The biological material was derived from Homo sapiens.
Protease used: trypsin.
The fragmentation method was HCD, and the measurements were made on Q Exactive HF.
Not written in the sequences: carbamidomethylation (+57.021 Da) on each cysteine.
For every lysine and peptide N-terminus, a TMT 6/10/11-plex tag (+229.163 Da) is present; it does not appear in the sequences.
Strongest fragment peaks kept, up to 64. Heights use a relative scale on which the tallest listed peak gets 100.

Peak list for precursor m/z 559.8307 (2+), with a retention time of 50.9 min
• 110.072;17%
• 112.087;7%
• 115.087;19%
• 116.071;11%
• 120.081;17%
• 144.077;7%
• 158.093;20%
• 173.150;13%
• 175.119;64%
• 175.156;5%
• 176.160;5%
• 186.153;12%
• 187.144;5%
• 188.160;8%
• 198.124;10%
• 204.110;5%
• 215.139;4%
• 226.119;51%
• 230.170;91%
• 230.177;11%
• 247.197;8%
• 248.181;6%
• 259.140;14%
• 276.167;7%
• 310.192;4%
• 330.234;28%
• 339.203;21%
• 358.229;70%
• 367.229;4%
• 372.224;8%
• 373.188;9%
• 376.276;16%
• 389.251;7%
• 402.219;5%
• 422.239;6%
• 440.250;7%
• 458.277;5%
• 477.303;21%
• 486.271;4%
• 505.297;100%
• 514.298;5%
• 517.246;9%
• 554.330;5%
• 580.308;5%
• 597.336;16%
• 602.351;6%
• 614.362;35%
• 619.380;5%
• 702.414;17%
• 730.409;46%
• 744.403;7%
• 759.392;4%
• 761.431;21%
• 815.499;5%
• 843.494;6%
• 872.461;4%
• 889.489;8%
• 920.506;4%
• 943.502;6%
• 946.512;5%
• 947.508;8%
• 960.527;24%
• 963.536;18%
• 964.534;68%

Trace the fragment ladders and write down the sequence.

The 2+ precursor at m/z 559.8307 corresponds to a neutral mass of 1117.647 Da.

Stepping through the y ions from the C-terminus, beginning from water plus a proton (19.018):
y1 175.119: +156.101 = R
y2 276.167: +101.048 = T
y3 389.251: +113.084 = L/I
y5 614.362: +225.111 = maybe P + Q; order not shown
y6 761.431: +147.069 = F
Whole peptide (MH+) minus the last y ion: 357.22 = Q with the terminal +229.16

b ladder, starting at 1.007 for a proton, read from the N-terminus:
b1 358.229: +357.222 = Q with the terminal +229.16
b2 505.297: +147.068 = F
b3 602.351: +97.054 = P
b4 730.409: +128.058 = Q
b5 843.494: +113.085 = L/I
The whole peptide (MH+ - H2O) lies 257.15 above the last b ion, matching maybe R + T; order not shown

Calculated mass 1117.645 Da; matched peptide QFPQLTR. Note that the steps do not separate L from I.

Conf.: 0.99
Fragment assignments: 175.119 -> y1, 276.167 -> y2, 389.251 -> y3, 614.362 -> y5, 761.431 -> y6, 358.229 -> b1, 505.297 -> b2, 602.351 -> b3, 730.409 -> b4, 843.494 -> b5, 158.093 -> y1-NH3, 259.140 -> y2-NH3, 372.224 -> y3-NH3, 597.336 -> y5-NH3, 744.403 -> y6-NH3, 330.234 -> a1, 477.303 -> a2, 702.414 -> a4, 815.499 -> a5, 187.144 -> int. LT-CO, 198.124 -> int. PQ-CO, 215.139 -> int. LT, 226.119 -> int. PQ, 339.203 -> int. PQL, 373.188 -> int. FPQ, 440.250 -> int. PQLT, 486.271 -> int. FPQL, 112.087 -> imm(R-NH3), 120.081 -> imm(F), 230.170 -> intact tag